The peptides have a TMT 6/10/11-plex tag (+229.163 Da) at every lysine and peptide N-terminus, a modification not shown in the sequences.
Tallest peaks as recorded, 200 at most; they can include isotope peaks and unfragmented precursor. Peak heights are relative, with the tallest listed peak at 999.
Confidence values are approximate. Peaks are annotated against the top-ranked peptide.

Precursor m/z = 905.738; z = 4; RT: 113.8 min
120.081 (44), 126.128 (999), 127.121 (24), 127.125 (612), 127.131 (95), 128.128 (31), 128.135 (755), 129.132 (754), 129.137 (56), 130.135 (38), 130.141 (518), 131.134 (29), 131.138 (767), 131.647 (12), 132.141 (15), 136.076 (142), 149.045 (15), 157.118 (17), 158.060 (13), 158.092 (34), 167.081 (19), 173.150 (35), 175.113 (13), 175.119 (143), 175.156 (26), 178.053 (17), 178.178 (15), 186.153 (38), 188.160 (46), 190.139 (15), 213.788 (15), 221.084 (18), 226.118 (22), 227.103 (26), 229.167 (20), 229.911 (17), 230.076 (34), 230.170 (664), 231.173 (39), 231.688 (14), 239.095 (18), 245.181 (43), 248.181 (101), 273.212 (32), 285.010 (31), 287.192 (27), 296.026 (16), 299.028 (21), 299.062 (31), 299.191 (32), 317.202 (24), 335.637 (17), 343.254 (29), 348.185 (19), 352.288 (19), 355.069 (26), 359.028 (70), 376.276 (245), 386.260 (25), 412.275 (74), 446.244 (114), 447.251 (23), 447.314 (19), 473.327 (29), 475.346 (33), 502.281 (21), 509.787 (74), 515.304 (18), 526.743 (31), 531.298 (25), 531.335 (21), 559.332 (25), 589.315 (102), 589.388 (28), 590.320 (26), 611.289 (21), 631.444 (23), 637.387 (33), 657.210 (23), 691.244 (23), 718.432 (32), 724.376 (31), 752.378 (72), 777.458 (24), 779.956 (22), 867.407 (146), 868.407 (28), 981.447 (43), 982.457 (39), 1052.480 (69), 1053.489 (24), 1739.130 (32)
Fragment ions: 376.276 -> y1 +K; 475.346 -> y2 +V; 589.388 -> y3 +N; 718.432 -> y4 +E; 287.192 -> b1 +G; 589.315 -> b5; 752.378 -> b6 +Y; 867.407 -> b7 +D; 981.447 -> b8 +N; 1052.480 -> b9 +A; 226.118 -> int PAG; 136.076 -> imm. Y; 230.170 -> cleaved tag; 126.128 -> reporter ion; 127.121 -> reporter ion; 127.125 -> reporter ion; 127.131 -> reporter ion; 128.128 -> reporter ion; 128.135 -> reporter ion; 129.132 -> reporter ion; 129.137 -> reporter ion; 130.135 -> reporter ion; 130.141 -> reporter ion; 131.134 -> reporter ion; 131.138 -> reporter ion; 132.141 -> reporter ion iso1; 231.173 -> cleaved tag iso1; 590.320 -> b5 iso1; 868.407 -> b7 iso1; 982.457 -> b8 iso1; 1053.489 -> b9 iso1
Assignment: GGSTGYDNAVALPAGGRGDEEELVKENVK
Confidence in the match: fairly high, 90%
Theoretical neutral mass: 3618.9098 Da; Share of listed intensity explained: 77%; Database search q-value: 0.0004; Protein match: Oxygen-evolving enhancer protein 1-1, chloroplastic (PSBO1, P23321); Location: 248-276; Protein's organism: Arabidopsis thaliana; Observed mass: 3618.923 Da

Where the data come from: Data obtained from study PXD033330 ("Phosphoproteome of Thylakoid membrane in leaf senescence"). The analysed material came from Arabidopsis thaliana. The study asks how the thylakoid kinase STN7 affects leaf senescence in Arabidopsis. Thylakoid membrane proteomes and phosphoproteomes from wild type and stn7 mutant leaves across senescence were compared using 6-plex TMT labelling, with all conditions mixed in each run. Experimental condition: material: leaf thylakoid membrane; extract: phosphopeptides (Fe3+-NTA IMAC enrichment); fraction: 03. Digestion enzyme: trypsin. The data come from Q Exactive.